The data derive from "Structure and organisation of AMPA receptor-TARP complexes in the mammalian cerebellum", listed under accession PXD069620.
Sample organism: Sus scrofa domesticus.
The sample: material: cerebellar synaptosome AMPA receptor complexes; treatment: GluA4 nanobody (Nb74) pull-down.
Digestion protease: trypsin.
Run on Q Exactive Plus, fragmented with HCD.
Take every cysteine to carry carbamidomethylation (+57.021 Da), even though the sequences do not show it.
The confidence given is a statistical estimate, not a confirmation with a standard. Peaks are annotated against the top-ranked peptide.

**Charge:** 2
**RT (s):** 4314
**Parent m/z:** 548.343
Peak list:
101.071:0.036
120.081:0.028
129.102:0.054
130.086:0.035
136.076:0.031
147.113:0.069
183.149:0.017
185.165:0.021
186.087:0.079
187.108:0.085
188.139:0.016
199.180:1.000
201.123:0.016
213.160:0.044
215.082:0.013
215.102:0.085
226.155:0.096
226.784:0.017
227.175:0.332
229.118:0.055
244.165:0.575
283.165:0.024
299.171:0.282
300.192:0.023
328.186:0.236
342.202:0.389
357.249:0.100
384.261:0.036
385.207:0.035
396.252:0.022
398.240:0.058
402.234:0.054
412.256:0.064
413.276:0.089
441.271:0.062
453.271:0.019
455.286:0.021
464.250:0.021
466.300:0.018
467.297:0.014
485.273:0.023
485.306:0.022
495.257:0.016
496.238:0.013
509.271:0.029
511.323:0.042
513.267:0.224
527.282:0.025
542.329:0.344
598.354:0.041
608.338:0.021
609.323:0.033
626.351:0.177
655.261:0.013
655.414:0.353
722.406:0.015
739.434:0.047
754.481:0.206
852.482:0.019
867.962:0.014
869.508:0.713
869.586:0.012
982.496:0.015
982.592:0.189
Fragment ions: y1+ +K at 147.113 | y2+ +P at 244.165 | y3+ +I at 357.249 | y4+ +Q at 485.306 | y5+ +G at 542.329 | y6+ +L at 655.414 | y7+ +V at 754.481 | y8+ +D at 869.508 | y9+ +L at 982.592 | b2+ +IL at 227.175 | b3+ +D at 342.202 | b4+ +V at 441.271 | b7+ +LGQ at 739.434 | y1-H2O+ at 129.102 | y1-NH3+ at 130.086 | y2-H2O+ at 226.155 | y4-H2O+ at 467.297 | y8-NH3+ at 852.482 | b7-NH3+ at 722.406 | a2+ at 199.180 | a4+ at 413.276 | internal VL-CO at 185.165 | internal GQ at 186.087 | internal DV-CO at 187.108 | internal LD-CO at 201.123 | internal VL at 213.160 | internal DV at 215.102 | internal LD at 229.118 | internal LGQ at 299.171 | internal LDV at 328.186 | internal DVLG at 385.207 | internal VLGQ at 398.240 | internal LGQI at 412.256 | immonium Q at 101.071
Likeliest peptide: ILDVLGQIPK
ID confidence: very strong, 99%
PTMs: none; Monoisotopic mass: 1094.6699 Da; Bonds covered: 9 of 9; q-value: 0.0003